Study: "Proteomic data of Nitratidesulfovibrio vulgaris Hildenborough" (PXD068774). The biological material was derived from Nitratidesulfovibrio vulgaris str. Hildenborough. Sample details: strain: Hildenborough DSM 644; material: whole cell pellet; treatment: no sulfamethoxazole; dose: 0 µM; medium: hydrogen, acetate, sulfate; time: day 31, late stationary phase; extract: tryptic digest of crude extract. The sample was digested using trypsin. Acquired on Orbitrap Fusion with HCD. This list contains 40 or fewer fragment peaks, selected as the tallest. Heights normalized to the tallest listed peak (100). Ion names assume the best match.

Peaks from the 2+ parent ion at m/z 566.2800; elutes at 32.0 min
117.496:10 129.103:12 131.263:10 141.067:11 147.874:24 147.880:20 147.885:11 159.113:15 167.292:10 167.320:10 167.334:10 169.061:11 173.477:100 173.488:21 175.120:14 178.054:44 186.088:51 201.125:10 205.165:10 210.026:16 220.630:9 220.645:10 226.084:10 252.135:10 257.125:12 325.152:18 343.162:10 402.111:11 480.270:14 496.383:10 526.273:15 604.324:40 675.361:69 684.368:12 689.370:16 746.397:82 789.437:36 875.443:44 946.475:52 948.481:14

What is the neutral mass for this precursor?
Multiplying (m/z − 1.00728) by 2 gives a neutral mass of 1130.545 Da.

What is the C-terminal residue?
R = arginine.

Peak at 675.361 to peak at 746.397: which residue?
The distance between the peaks is 71.036, which fits the residue mass of alanine (A), 71.037.

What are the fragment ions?
175.120 y1 +R, 604.324 y5, 675.361 y6 +A, 746.397 y7 +A, 875.443 y8 +E, 946.475 y9 +A, 186.088 b2 +AN, 257.125 b3 +A, 169.061 b2-NH3, 343.162 int(AEAA)

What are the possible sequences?
ANAEAAWTAAR
Match probability: 0.99

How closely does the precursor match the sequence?
Compared with the calculated m/z (566.2807), the error amounts to -1.3 ppm.

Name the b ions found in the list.
b2 and b3.

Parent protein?
UDP-N-acetylmuramoylalanine--D-glutamate ligase (murD, Q728U6), residues 266 to 276.

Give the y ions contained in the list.
y1, y5, y6, y7, y8 and y9.